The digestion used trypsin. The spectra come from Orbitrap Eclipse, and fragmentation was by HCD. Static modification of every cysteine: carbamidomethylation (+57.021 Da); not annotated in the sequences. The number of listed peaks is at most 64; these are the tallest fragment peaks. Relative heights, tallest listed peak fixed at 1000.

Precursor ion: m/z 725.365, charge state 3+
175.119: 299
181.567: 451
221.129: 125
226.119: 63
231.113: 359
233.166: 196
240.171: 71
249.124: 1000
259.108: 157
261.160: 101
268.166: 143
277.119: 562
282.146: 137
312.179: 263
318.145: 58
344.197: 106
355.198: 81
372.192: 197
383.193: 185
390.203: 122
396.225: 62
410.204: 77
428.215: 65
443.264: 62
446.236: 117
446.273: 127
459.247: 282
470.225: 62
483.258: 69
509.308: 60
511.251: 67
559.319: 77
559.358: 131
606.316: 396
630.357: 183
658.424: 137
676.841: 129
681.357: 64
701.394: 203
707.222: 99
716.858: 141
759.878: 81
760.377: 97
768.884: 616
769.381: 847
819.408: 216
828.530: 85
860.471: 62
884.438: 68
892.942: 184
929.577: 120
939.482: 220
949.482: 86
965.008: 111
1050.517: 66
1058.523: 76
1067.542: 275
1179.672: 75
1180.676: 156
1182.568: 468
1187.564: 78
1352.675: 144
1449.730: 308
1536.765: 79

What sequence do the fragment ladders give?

From precursor m/z 725.365 and charge 3+, the neutral mass comes to 2173.073 Da.

y series, read from the C-terminus, starting from water plus a proton (19.018):
y1 175.119: +156.101 = R
y2 312.179: +137.060 = H
y3 459.247: +147.068 = F
y4 606.316: +147.069 = F
y5 769.381: +163.065 = Y
y(n) 939.482: +170.101 = a gap consistent with A + V, or G + L/I
y(n) 1067.542: +128.060 = Q
y(n) 1182.568: +115.026 = D
y(n) 1352.675: +170.107 = a gap consistent with A + V, or G + L/I
y(n) 1449.730: +97.055 = P
y(n) 1536.765: +87.035 = S
From the end of the y ladder to the whole peptide (MH+): 637.32 = residues left unassigned

The b ions, taken from the N-terminus, build up from a proton (1.007):
b2 277.119: +276.112 = a gap consistent with E + F
b3 390.203: +113.084 = L/I

Joining the ladders at b 390.203 and y 1536.765: 248.12 = a gap consistent with F + T

These steps get as far as [276.112]L[248.12]SP[170.107]DQ[170.101]YFFHR, leaving the gaps open. I and L are not distinguished.

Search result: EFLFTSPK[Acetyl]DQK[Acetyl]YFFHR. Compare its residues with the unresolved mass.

EF accounts for the 276.112 gap (calc. 276.111).
FT accounts for the 248.12 gap (calc. 248.116).
K[Acetyl] accounts for the 170.107 gap (calc. 170.106).
K[Acetyl] accounts for the 170.101 gap (calc. 170.106).
Whole peptide: calculated 2173.063 Da, measured 2173.073.

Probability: 0.90
Peak labels:
ion	m/z
a2	249.124
y5	769.381
y11^2	768.884
b2	277.119
y8	1182.568
y4	606.316
y10	1449.730
y1	175.119
y3	459.247
y7	1067.542
y2	312.179
y6	939.482
y12^2	819.408
b3-18	372.192
internal FL-28	233.166
internal PK[Acetyl]D	383.193
y13^2	892.942
b2-18	259.108
y9	1352.675
internal PK[Acetyl]	268.166
y10-17^2	716.858
y9^2	676.841
b3	390.203
internal FL	261.160
y11-17^2	760.377
y14^2	949.482
y11-18^2	759.878
internal SPK[Acetyl]	355.198
y11	1536.765
internal PK[Acetyl]-28	240.171
internal PK[Acetyl]DQ	511.251
y7-17	1050.517
internal PK[Acetyl]DQK[Acetyl]	681.357
internal SPK[Acetyl]D	470.225